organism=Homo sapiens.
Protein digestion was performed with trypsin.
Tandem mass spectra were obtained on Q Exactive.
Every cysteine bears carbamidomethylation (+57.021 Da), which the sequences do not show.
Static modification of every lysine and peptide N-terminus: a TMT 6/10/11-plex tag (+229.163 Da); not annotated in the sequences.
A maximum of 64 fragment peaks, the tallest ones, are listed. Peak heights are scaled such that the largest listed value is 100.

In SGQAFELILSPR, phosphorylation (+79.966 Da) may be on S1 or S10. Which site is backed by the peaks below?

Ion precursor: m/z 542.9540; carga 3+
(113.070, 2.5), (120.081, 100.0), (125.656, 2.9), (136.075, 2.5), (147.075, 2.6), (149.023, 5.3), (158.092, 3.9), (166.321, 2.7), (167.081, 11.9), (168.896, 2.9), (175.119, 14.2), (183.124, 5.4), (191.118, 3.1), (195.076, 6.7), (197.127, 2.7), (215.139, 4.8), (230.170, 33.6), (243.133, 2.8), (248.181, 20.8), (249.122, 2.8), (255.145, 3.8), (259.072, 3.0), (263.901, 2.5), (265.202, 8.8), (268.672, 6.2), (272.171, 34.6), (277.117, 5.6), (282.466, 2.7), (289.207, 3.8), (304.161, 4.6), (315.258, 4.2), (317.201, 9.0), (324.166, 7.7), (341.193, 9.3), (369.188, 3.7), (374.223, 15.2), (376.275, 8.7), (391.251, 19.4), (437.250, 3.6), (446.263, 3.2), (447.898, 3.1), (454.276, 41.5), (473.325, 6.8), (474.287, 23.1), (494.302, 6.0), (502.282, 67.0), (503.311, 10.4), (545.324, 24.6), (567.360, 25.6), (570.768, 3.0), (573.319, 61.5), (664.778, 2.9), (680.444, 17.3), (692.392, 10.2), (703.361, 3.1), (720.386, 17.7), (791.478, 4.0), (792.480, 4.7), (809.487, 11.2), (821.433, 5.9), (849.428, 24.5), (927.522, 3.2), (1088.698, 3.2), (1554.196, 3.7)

The signal assigned to b3 at 502.282, b4 at 573.319 and b6 at 849.428 is compatible with S10 and not with S1. The peptide is SGQAFELILS[Phospho]PR; the site is S10.

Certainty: 99%
Peak annotations: Imm-F 120.08; y1-17 158.09; y1 175.12; int EL-28 215.14; intact tag 230.17; int EL 243.13; int FE-28 249.12; y2-17 255.15; y2 272.17; int FE 277.12; a1 289.21; b1 317.20; y5-18^2+ 324.17; y3-98 341.19; b2 374.22; y4-98 454.28; a3 474.29; b3 502.28; a4 545.32; y5-98 567.36; b4 573.32; y6-98 680.44; a5 692.39; b5-17 703.36; b5 720.39; y7-98 809.49; a6 821.43; b6 849.43